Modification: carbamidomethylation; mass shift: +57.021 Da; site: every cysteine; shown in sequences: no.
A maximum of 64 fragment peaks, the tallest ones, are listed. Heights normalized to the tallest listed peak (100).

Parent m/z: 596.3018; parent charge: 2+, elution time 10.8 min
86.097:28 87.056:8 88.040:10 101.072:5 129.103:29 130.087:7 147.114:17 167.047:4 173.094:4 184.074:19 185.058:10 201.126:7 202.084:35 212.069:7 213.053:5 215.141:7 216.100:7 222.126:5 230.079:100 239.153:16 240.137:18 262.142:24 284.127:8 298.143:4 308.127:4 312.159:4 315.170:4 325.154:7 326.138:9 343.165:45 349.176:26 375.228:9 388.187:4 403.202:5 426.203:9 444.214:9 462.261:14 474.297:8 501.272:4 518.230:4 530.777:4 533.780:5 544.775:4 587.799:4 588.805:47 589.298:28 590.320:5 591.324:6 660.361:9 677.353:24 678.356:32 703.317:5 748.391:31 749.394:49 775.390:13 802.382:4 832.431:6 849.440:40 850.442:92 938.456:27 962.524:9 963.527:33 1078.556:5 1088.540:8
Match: NDLTASQLSDK - near certain, 99%
Mods: none; Formula: C48H82N14O21; Theoretical neutral mass: 1190.5779 Da; Explained intensity: 52%; Cleavages seen: 9 of 10; From protein: Glucan 1,3-beta-glucosidase (BGL2, P15703); Position in protein: 129-139; Organism: Saccharomyces cerevisiae; Neutral mass: 1190.589 Da; Order not shown by the fragments: N1-D2
What each peak is: 86.097 = L/I immonium, 87.056 = a1, 88.040 = D immonium, 101.072 = Q immonium, 129.103 = y1-H2O, 130.087 = y1-NH3, 147.114 = y1, 173.094 = internal-TA, 201.126 = internal-LS, 202.084 = a2, 212.069 = b2-H2O, 213.053 = b2-NH3, 215.141 = internal-LT, 216.100 = internal-SQ, 230.079 = b2, 262.142 = y2, 315.170 = a3, 325.154 = b3-H2O, 326.138 = b3-NH3, 343.165 = b3, 349.176 = y3, 388.187 = internal-TASQ, 426.203 = b4-H2O, 444.214 = b4, 462.261 = y4, 590.320 = y5, 677.353 = y6, 748.391 = y7, 849.440 = y8, 962.524 = y9

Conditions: The sample was prepared from Saccharomyces cerevisiae. Conditions of this sample: method: nano C18 LC, Orbitrap Fusion DDA, label-free. Digestion was done with trypsin. For these spectra the fragmentation method was HCD.